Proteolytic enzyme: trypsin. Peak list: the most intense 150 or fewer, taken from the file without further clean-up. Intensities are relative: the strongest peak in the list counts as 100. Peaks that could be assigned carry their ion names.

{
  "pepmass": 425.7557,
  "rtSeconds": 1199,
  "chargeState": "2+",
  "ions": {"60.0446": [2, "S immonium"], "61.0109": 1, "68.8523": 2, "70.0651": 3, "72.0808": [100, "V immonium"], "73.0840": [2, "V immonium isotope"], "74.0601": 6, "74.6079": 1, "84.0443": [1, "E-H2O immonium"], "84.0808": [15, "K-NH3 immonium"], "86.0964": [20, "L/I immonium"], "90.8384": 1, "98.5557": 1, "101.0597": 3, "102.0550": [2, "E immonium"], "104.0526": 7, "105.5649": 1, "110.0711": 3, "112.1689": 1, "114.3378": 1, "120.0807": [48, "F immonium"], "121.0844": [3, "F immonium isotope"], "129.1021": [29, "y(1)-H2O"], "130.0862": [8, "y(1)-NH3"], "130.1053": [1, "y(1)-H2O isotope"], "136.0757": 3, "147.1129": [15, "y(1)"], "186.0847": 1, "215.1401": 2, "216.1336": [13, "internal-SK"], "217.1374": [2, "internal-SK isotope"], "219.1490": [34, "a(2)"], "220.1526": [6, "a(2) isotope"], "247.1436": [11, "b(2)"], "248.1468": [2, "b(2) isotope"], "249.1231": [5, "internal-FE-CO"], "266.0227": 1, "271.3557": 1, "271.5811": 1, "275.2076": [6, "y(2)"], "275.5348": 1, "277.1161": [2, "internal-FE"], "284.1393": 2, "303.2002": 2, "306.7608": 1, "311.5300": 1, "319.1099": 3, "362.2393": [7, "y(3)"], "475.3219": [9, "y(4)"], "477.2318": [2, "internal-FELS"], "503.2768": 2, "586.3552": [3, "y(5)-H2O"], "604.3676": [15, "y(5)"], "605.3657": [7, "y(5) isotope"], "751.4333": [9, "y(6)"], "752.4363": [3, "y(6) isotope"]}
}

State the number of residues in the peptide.
Peptide length = 7 residues.

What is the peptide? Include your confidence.
1. VFELSKK	0.99

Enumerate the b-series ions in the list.
b2.